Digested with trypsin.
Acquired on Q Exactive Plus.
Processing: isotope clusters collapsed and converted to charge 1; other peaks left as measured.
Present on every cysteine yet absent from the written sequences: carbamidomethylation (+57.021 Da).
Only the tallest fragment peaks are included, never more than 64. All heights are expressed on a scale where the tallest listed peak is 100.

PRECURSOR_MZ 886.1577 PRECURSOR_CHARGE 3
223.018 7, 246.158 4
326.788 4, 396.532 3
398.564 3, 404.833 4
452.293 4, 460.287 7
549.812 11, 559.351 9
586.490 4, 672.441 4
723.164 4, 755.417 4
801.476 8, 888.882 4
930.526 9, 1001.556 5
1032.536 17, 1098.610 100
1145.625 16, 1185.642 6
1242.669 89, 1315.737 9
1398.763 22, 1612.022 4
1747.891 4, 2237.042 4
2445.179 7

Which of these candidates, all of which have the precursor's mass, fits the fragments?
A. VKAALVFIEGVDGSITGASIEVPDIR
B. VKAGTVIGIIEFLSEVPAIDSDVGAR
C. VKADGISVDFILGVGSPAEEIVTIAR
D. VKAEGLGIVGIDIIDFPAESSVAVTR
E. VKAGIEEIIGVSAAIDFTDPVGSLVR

Candidate C. How many b and y ions does each candidate match? 0 for A, 1 for B, 15 for C, 1 for D and 0 for E.

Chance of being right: 0.99
Ions assigned:
  246.16 y2
  460.29 y4
  559.35 y5
  672.44 y6
  801.48 y7
  930.53 y8
  1001.56 y9
  1098.61 y10
  549.81 y10^2
  1185.64 y11
  1242.67 y12
  1398.76 y14
  1032.54 b10
  1145.63 b11
  1315.74 b13